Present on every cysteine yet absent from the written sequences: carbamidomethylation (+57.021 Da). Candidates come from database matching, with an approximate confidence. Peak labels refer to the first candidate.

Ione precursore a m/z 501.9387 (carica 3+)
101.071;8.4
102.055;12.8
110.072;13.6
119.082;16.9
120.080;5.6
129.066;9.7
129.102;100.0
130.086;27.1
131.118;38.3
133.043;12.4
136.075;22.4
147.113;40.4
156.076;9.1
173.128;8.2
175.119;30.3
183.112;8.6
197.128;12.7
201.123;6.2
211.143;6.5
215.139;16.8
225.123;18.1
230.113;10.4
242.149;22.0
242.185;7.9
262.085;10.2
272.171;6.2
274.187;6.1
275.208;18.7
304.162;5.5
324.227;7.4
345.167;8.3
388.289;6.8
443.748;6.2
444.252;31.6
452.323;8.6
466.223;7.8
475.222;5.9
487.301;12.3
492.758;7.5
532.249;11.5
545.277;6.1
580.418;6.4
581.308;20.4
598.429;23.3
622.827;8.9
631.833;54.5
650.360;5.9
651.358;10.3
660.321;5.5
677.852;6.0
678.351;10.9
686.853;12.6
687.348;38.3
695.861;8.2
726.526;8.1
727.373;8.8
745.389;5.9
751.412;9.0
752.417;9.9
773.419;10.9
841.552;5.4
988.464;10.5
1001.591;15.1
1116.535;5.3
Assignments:
147.11: y1 +K
275.21: y2 +K
388.29: y3 +L
598.43: y5 +PL
726.53: y6 +K
841.55: y7 +D
1001.59: y8 +C
581.31: y9++ +C
631.83: y10++ +T
695.86: y11++ +Q
242.15: b2 +LQ
1116.54: b9
129.10: y1-H2O
130.09: y1-NH3
622.83: y10-H2O++
686.85: y11-H2O++
687.35: y11-NH3++
225.12: b2-NH3
324.23: internal PLL
452.32: internal KPLL
101.07: Imm-Q
133.04: Imm-C(cam)
Rank 1: LQTCCDKPLLKK
Est. probability: 99%
Alternatives: -
Elemental formula: C64H114N18O19S2
Calculated monoisotopic mass: 1502.7949 Da
Intensity explained: 50%
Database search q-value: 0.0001
Protein's organism: Mus musculus
Order not shown by the fragments: P8-L9

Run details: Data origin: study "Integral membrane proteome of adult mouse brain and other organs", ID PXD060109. This one is from Mus musculus. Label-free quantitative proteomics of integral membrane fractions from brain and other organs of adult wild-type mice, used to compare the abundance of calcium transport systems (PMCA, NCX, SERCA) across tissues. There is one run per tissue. Experimental condition: genotype: wild type; material: kidney; extract: integral membrane fraction (carbonate-extracted); time: adult. The proteins had been digested by trypsin.